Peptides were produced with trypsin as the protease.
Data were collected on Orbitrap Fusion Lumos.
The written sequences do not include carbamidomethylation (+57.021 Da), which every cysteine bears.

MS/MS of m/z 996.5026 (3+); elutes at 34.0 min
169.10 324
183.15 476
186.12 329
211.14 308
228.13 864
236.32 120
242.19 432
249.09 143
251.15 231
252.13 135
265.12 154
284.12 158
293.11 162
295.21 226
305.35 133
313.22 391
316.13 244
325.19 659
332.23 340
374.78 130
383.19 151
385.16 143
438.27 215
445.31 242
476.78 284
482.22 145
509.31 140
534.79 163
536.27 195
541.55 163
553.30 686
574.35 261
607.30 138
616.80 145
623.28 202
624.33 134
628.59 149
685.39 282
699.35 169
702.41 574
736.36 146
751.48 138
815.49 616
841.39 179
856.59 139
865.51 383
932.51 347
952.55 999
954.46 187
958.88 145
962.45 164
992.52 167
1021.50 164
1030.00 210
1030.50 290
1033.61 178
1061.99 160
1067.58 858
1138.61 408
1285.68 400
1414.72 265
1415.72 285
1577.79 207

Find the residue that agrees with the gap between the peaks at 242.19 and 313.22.
Delta = 71.03; match: alanine (A) (residue mass 71.04).

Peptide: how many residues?
It has 26 residues.

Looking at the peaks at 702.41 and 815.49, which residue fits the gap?
For a gap of 113.08, the match is leucine or isoleucine (L/I), with residue mass 113.08.

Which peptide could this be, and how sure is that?
LKAPLNLDPAM[+15.9949]TEYEFAN[+0.9840]HIQELGKK (confident, 98%)

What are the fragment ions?
y8 952.55 | int LN 228.13 | y9 1067.58 | int PLNLD 553.30 | int PLN 325.19 | y7 815.49 | y6 702.41 | int PL-CO 183.15 | b2 242.19 | y10 1138.61 | y11 1285.68 | b3 313.22 | b8 865.51 | y3 332.23 | int GK 186.12 | int AP 169.10 | int PL 211.14 | y18-CH4SO++ 13C 1030.50 | y12 13C 1415.72 | y8++ 476.78 | y6-NH3 685.39 | y12 1414.72 | y5 574.35 | int PAM[+15.9949] 316.13 | y4 445.31 | int HI 251.15 | b3-H2O 295.21 | int PLNL 438.27 | y18-CH4SO++ 1030.00 | y13 1577.79 | b10 1033.61 | y12-NH3++ 699.35 | int EY 293.11 | y18++ 1061.99 | int DPA 284.12 | int EY-CO 265.12 | int M[+15.9949]T 249.09

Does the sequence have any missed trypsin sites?
n = 2; after K2 and K25.

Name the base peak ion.
It is y8 at m/z 952.55: the last 8 residues (HIQELGKK), charge 1+.

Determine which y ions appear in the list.
y3, y4, y5, y6, y7, y8, y9, y10, y11, y12, y13 and y18.